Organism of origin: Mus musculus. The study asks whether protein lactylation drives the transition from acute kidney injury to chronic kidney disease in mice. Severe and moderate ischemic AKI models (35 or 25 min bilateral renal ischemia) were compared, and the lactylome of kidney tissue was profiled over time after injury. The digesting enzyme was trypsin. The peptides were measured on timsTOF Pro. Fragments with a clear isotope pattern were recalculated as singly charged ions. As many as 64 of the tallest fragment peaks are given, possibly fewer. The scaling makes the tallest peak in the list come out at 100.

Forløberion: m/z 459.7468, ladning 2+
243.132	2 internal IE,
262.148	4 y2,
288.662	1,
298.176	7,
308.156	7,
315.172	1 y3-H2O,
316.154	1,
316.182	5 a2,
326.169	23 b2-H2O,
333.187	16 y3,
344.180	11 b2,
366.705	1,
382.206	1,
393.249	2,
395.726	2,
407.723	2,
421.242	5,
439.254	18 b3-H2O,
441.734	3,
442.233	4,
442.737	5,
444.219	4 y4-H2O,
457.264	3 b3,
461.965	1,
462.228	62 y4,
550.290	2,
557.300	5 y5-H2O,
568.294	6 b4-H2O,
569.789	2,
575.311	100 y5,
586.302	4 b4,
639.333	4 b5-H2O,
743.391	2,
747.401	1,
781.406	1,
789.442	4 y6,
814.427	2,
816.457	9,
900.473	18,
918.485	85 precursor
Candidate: EK[hydroxyisobutyryl]IEASR (prob. 0.90)
PTMs: hydroxyisobutyrylation on K2; Elemental formula: C38H67N11O15; Intensity explained: 82%; Source protein: ADP-ribosylation factor-like protein 8B (Arl8b, Q9CQW2); Location: 102-108; Protein's organism: Mus musculus; Neutral mass: 917.479 Da; Residues whose order the peaks leave open: S6-R7